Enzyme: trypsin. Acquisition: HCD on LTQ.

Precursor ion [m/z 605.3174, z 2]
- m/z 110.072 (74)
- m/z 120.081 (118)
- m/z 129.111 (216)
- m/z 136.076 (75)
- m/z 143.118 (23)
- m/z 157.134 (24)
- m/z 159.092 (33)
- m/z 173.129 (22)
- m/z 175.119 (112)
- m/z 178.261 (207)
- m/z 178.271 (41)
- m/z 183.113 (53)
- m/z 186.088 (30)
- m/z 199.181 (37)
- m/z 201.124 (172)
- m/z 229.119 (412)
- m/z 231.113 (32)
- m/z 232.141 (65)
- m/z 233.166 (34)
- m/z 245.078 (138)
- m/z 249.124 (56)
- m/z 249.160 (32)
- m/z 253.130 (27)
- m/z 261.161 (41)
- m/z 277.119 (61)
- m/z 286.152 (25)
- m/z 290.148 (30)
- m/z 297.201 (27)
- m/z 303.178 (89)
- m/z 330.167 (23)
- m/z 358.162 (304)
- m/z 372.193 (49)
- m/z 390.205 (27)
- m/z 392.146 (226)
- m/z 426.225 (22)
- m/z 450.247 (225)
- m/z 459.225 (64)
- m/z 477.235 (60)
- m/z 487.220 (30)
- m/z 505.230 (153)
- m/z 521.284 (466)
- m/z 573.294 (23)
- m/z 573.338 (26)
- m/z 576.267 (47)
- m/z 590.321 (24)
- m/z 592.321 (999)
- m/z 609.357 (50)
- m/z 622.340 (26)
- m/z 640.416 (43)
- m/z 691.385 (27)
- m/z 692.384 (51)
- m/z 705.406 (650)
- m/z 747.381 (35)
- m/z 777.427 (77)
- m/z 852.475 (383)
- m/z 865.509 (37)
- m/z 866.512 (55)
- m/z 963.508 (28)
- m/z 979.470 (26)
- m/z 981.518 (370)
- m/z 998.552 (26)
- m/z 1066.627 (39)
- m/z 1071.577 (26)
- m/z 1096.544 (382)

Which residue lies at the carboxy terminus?
Arginine [R].

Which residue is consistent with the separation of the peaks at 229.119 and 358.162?
The match is glutamate (E): gap 129.043, residue mass 129.043.

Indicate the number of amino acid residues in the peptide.
It has 11 residues.

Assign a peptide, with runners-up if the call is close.
#1 IDEFLAAFAGR (prob. 99%)

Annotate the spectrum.
592.321 y6
705.406 y7
521.284 y5
229.119 b2
852.475 y8
1096.544 y10
981.518 y9
358.162 b3
392.146 int DEF
450.247 y4
201.124 a2
505.230 b4
245.078 int DE
120.081 imm(F)
175.119 y1
303.178 y3
232.141 y2
277.119 int EF
477.235 a4
249.124 int EF-CO
372.193 int EFL-H2O
261.161 int FL
233.166 int FL-CO
290.148 int AAF
487.220 b4-H2O
963.508 y9-H2O
390.205 int EFL
286.152 y3-NH3
330.167 a3